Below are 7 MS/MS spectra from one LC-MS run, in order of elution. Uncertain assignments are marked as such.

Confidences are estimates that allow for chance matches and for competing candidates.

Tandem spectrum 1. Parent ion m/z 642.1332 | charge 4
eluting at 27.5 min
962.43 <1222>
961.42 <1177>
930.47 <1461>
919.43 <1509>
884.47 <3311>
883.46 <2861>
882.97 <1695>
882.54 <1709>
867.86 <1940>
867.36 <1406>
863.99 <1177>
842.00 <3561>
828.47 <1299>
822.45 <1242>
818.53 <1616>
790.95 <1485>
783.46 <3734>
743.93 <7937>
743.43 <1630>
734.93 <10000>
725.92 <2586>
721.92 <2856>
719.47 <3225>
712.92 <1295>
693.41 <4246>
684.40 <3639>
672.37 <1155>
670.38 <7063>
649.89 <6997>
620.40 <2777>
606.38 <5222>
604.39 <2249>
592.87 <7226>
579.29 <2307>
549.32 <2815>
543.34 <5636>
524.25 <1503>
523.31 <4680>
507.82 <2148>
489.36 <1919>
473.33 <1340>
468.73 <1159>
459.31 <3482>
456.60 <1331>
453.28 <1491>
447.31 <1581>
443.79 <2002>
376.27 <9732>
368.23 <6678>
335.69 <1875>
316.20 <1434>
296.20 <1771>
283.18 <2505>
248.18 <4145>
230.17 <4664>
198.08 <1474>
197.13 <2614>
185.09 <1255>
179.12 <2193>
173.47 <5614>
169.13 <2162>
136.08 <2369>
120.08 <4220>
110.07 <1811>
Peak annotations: 376.27 is y1, 523.31 is y2, 670.38 is y3, 335.69 is y3^2, 783.46 is y4, 443.79 is b4^2, 507.82 is b5^2, 543.34 is b6^2, 592.87 is b7^2, 649.89 is b8^2, 693.41 is b9^2, 743.93 is b10^2, 842.00 is b12^2, 459.31 is y2-CH4SO, 606.38 is y3-CH4SO, 719.47 is y4-CH4SO, 818.53 is y5-CH4SO, 684.40 is b9-H2O^2, 734.93 is b10-H2O^2, 169.13 is internal PV-CO, 197.13 is internal PV, 296.20 is internal PVV, 120.08 is imm F, 230.17 is intact tag
First choice: (tmt)-K(tmt)AIDQAVNSTPVVLFM(ox)K(tmt) with an M+1 precursor
Chance of being right: 99%
Modifications: a TMT 6/10/11-plex tag on the N-terminus, a TMT 6/10/11-plex tag on K1, oxidation on M16 and a TMT 6/10/11-plex tag on K17 | Intensity explained: 57% | Protein: Monothiol glutaredoxin-5, mitochondrial (CTHT_0061790, G0SFE8) | Observed mass: 2564.504 Da (M+1 peak)

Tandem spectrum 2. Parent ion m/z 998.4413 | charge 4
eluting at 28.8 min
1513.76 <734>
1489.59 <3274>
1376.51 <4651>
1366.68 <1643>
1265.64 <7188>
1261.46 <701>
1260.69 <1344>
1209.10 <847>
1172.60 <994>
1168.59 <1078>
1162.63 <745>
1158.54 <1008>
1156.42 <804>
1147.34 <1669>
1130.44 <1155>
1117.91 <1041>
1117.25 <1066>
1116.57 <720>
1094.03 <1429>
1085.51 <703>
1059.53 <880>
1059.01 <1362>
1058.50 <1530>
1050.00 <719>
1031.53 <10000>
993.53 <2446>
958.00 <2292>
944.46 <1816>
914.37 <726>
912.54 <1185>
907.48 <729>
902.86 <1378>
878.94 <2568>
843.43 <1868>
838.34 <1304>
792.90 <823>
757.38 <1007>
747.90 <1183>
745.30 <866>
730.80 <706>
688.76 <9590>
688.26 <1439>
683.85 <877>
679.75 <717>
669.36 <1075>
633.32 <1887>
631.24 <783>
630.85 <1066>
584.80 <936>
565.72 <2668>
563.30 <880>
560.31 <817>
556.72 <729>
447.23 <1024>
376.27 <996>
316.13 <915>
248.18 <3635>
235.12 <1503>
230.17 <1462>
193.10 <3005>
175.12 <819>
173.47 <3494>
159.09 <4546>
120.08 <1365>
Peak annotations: 175.12 is y1, 447.23 is y4, 560.31 is y5, 1031.53 is y9, 1168.59 is y10, 584.80 is y10^2, 1265.64 is y11, 633.32 is y11^2, 1366.68 is y12, 683.85 is y12^2, 1513.76 is y13, 757.38 is y13^2, 792.90 is y14^2, 843.43 is y15^2, 878.94 is y16^2, 944.46 is y17^2, 1058.50 is y19^2, 1094.03 is y20^2, 1158.54 is y21^2, 1130.44 is b7, 1376.51 is b9, 1489.59 is b10, 1050.00 is y19-NH3^2, 1085.51 is y20-NH3^2, 235.12 is internal PH, 316.13 is internal WE, 120.08 is imm F, 159.09 is imm W, 230.17 is intact tag
First choice: (tmt)-YGSC(cam)C(cam)SE(cam)MDIWEANNMATAFTPHPC(cam)TIIGQSR
Chance of being right: 30%
Next best: anything else (70%)
Observed mass: 3989.736 Da

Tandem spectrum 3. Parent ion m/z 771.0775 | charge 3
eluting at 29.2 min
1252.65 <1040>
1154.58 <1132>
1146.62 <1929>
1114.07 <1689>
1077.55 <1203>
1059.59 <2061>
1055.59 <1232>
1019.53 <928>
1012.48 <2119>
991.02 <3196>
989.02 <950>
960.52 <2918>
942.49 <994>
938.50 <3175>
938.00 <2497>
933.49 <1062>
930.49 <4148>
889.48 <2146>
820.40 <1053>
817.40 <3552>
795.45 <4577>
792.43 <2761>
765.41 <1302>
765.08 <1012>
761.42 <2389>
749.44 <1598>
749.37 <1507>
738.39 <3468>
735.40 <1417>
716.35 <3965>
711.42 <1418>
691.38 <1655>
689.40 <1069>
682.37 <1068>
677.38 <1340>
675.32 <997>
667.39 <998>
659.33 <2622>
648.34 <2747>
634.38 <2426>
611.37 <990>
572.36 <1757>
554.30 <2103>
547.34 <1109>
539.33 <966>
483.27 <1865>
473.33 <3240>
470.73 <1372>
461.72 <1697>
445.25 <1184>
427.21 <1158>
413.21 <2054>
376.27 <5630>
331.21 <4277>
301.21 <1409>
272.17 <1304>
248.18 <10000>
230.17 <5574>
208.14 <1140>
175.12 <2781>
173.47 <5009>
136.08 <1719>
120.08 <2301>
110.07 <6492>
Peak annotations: 376.27 is y1, 547.34 is y3, 634.38 is y4, 735.40 is b4, 792.43 is b5, 889.48 is b6, 120.08 is imm F, 230.17 is intact tag
First choice: (tmt)-VFVC(cam)GPPGMM(ox)ELISGNK(tmt) with an M+1 precursor
Chance of being right: 30%
Next best: (tmt)-VFVC(cam)GPPGM(ox)MELISGNK(tmt) with an M+1 precursor (25%); anything else (45%)
The peaks do not settle the modification site.
Observed mass: 2310.211 Da (M+1 peak)

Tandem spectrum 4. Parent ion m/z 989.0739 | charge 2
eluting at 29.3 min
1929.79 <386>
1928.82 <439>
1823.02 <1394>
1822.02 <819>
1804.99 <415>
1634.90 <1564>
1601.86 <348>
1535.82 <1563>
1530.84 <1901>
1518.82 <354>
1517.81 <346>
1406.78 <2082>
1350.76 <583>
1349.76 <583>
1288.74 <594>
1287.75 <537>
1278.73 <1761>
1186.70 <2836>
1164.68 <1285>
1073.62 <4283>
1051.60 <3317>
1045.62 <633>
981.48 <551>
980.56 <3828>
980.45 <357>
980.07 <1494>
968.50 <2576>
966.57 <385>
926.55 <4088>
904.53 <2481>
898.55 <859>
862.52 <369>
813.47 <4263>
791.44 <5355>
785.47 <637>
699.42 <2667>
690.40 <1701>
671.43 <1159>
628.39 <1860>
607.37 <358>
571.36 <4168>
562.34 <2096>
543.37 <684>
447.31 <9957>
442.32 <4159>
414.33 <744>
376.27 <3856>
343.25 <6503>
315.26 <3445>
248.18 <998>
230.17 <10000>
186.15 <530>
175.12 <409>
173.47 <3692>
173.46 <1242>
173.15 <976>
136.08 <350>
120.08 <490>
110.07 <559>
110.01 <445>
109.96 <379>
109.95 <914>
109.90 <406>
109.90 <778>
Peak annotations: 376.27 is y1, 447.31 is y2, 562.34 is y3, 690.40 is y4, 791.44 is y5, 904.53 is y6, 1051.60 is y7, 1164.68 is y8, 1278.73 is y9, 1349.76 is y10, 1406.78 is y11, 1535.82 is y12, 1634.90 is y13, 343.25 is b1, 442.32 is b2, 571.36 is b3, 628.39 is b4, 699.42 is b5, 813.47 is b6, 926.55 is b7, 1073.62 is b8, 1186.70 is b9, 1287.75 is b10, 1530.84 is b12, 1601.86 is b13, 1517.81 is y12-H2O, 315.26 is a1, 414.33 is a2, 543.37 is a3, 671.43 is a5, 785.47 is a6, 898.55 is a7, 1045.62 is a8, 980.07 is parent-H2O^2, 980.56 is parent-NH3^2, 120.08 is imm F, 230.17 is intact tag, 1288.74 is b10+i, 1350.76 is y10+i, 1518.82 is y12-H2O+i
First choice: (tmt)-IVEGANLFITQDAK(tmt)
Chance of being right: 99%
Modifications: a TMT 6/10/11-plex tag on the N-terminus and a TMT 6/10/11-plex tag on K14 | Intensity explained: 84% | Protein: NAD-specific glutamate dehydrogenase (CTHT_0027020, G0S6V6) | Observed mass: 1976.133 Da

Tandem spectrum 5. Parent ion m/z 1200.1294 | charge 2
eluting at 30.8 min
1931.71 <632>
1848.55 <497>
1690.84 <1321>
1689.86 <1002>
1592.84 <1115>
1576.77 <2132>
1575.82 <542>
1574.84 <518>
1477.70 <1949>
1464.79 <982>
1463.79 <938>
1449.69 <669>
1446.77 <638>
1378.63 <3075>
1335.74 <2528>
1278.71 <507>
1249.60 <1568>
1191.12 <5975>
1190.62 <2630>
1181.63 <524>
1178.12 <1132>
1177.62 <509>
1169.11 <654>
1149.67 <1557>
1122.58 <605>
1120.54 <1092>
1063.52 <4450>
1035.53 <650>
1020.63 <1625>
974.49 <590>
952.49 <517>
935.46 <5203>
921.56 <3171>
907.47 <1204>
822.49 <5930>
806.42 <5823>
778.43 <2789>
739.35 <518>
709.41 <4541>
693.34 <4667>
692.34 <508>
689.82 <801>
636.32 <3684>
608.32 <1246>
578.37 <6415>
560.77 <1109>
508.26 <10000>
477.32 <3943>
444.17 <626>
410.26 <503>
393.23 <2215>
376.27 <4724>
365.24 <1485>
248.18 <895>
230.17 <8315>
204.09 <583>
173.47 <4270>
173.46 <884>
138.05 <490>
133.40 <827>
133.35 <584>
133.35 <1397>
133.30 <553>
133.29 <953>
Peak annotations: 376.27 is y1, 477.32 is y2, 578.37 is y3, 709.41 is y4, 822.49 is y5, 921.56 is y6, 1020.63 is y7, 1149.67 is y8, 1278.71 is y9, 1335.74 is y10, 1463.79 is y11, 1592.84 is y12, 393.23 is b1, 508.26 is b2, 636.32 is b3, 693.34 is b4, 806.42 is b5, 935.46 is b6, 1063.52 is b7, 1120.54 is b8, 1249.60 is b9, 1378.63 is b10, 1477.70 is b11, 1576.77 is b12, 1689.86 is b13, 1446.77 is y11-NH3, 1575.82 is y12-NH3, 365.24 is a1, 608.32 is a3, 778.43 is a5, 907.47 is a6, 1035.53 is a7, 1190.62 is parent-H2O^2, 1191.12 is parent-NH3^2, 444.17 is internal EQGE, 230.17 is intact tag, 1464.79 is y11+i
First choice: (tmt)-YDQGIEQGEEVVLMTTK(tmt) with an M+1 precursor
Chance of being right: 99%
Modifications: a TMT 6/10/11-plex tag on the N-terminus and a TMT 6/10/11-plex tag on K17 | Intensity explained: 83% | Protein: H/ACA ribonucleoprotein complex subunit CBF5 (CBF5, G0SGK0) | Observed mass: 2398.244 Da (M+1 peak)

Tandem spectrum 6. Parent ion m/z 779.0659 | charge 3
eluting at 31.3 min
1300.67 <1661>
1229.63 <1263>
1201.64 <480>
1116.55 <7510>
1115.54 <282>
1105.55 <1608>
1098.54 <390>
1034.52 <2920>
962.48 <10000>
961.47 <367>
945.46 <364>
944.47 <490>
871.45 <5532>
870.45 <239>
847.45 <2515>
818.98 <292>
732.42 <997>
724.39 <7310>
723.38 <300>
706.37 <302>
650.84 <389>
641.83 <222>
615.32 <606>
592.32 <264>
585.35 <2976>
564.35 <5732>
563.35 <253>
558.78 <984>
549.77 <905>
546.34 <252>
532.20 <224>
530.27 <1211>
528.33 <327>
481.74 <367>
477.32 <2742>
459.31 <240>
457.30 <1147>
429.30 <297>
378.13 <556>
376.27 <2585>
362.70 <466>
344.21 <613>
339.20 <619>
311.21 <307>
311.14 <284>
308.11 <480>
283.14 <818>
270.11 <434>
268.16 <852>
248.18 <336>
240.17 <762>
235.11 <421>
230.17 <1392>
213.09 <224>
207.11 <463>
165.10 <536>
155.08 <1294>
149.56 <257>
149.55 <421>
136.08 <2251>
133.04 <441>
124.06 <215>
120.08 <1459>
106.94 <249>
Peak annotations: 376.27 is y1, 477.32 is y2, 564.35 is y3, 724.39 is y4, 362.70 is y4^2, 871.45 is y5, 1034.52 is y6, 1105.55 is y7, 344.21 is b1, 457.30 is b2, 585.35 is b3, 732.42 is b4, 847.45 is b5, 962.48 is b6, 1116.55 is b8, 1229.63 is b9, 1300.67 is b10, 459.31 is y2-H2O, 546.34 is y3-H2O, 706.37 is y4-H2O, 944.47 is b6-H2O, 945.46 is b6-NH3, 1098.54 is b8-H2O, 429.30 is a2, 1201.64 is a9, 155.08 is internal PG, 207.11 is internal AY-CO, 213.09 is internal DP, 235.11 is internal AY, 268.16 is internal PGL, 270.11 is internal DPG, 283.14 is internal YF-CO, 308.11 is internal FC(cam), 311.14 is internal YF, 339.20 is internal PGLA, 378.13 is internal FDD, 120.08 is imm F, 133.04 is imm C(cam), 136.08 is imm Y, 230.17 is intact tag
First choice: (tmt)-NIQFDDPGLAYFC(cam)STK(tmt) with an M+1 precursor
Chance of being right: 99%
Modifications: a TMT 6/10/11-plex tag on the N-terminus, carbamidomethylation on C13 and a TMT 6/10/11-plex tag on K16 | Intensity explained: 88% | Protein: 5-methyltetrahydropteroyltriglutamate-homocysteine S-methyltransferase-like protein (CTHT_0007760, G0RYS8) | Observed mass: 2334.176 Da (M+1 peak)

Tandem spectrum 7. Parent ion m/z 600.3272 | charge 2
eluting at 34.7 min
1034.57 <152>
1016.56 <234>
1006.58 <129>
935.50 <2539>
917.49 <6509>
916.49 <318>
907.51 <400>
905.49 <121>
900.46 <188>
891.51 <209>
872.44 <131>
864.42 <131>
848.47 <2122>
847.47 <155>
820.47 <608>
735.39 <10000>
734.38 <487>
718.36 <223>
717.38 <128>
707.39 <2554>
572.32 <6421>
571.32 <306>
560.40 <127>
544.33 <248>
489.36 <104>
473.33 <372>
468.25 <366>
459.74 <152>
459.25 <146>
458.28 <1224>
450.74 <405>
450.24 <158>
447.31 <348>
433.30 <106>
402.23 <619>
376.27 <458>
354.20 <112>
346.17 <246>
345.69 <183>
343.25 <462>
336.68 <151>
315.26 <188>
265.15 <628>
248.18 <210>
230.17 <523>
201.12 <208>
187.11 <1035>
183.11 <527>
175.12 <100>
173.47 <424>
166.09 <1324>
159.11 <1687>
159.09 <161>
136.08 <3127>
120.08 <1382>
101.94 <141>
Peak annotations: 166.09 is y1, 265.15 is y2, 343.25 is b1, 458.28 is b2, 572.32 is b3, 735.39 is b4, 848.47 is b5, 935.50 is b6, 1034.57 is b7, 717.38 is b4-H2O, 718.36 is b4-NH3, 917.49 is b6-H2O, 1016.56 is b7-H2O, 315.26 is a1, 544.33 is a3, 707.39 is a4, 820.47 is a5, 907.51 is a6, 1006.58 is a7, 159.11 is internal SV-CO, 183.11 is internal IS-H2O, 187.11 is internal SV, 201.12 is internal IS, 120.08 is imm F, 136.08 is imm Y, 230.17 is intact tag
First choice: (tmt)-IN(deam)NYISVF
Chance of being right: 98%
Modifications: a TMT 6/10/11-plex tag on the N-terminus and deamidation on N2 | Intensity explained: 86% | Protein: V-type proton ATPase subunit (CTHT_0006530, G0RYF7) | Observed mass: 1198.640 Da

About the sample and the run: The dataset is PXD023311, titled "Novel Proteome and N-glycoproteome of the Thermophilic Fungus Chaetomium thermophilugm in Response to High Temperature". Taxonomy: Thermochaetoides thermophila. Sample details: strain: CGMCC 3.17990; material: mycelium; medium: CCM medium; time: 3 days growth; temperature: 30, 50 and 55 °C mixed in one TMT set; fraction: 8. Cleaved with trypsin. The mass spectrometer used was Q Exactive Plus, with HCD as the fragmentation method.